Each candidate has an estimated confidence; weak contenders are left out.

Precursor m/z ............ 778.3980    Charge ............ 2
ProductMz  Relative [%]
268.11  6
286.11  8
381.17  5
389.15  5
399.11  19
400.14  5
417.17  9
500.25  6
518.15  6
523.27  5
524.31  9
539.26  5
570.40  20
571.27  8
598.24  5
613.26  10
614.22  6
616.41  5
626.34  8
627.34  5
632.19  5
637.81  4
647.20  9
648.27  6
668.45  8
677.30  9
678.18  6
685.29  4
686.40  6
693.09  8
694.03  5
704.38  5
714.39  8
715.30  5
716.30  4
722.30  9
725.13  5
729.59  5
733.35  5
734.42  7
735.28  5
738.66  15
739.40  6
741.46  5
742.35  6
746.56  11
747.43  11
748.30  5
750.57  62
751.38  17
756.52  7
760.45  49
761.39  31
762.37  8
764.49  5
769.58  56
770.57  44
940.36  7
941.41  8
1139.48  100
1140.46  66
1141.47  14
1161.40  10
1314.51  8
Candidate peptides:
#1 TTLTPTSDISTGSFK [0.99]
Formula: C67H110N16O26
Monoisotopic mass: 1554.7777 Da
Precursor mass error: +2.4 ppm
Bonds covered: 7 of 14
Observed mass: 1554.781 Da
Cleavage: one end was not made by the enzyme
Assignments:
y3 381.17
y5 539.26
y6 626.34
y7 739.40
y9 941.41
y11 1139.48
y11²⁺ 570.40
y13²⁺ 677.30
b4 417.17
y7-NH3 722.30
b4-H2O 399.11
a4 389.15
precursor-H2O²⁺ 769.58
b4-H2O 13C 400.14
y11 13C 1140.46

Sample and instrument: The sample: run type: standard; material: synthetic tryptic peptide pool. Recorded with CID fragmentation (instrument: Orbitrap Fusion ETD). Fragments were measured at unit resolution, so match them within 0.5 m/z. Material: synthetic peptides.